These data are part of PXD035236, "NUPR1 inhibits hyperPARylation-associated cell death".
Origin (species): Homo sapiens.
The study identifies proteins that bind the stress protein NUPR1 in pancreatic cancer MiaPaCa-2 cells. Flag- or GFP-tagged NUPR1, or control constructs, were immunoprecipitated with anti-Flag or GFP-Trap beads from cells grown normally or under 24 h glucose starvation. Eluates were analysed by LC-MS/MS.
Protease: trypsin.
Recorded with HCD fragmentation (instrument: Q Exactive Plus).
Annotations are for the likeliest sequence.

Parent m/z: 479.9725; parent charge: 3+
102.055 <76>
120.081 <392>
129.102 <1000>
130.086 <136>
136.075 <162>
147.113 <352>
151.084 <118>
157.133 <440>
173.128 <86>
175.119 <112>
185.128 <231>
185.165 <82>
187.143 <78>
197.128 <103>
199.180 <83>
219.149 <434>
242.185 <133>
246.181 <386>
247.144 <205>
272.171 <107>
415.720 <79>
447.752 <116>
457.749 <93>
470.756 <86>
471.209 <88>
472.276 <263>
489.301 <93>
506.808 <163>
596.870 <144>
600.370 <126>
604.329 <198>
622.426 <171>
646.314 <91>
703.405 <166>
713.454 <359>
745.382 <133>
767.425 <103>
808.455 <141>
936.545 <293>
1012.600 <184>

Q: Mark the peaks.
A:
ion	m/z
y1-H2O	129.10
y1-NH3	130.09
y1	147.11
a2	157.13
b2	185.13
y2	246.18
y4-NH3	472.28
y4	489.30
y9^2	506.81
b11^2	596.87
y5	604.33
b6	622.43
y6	703.41
y9	1012.60

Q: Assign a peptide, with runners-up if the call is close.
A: AIIKPVIVDKDVK (almost certain)

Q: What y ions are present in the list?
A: y1, y2, y4, y5, y6 and y9.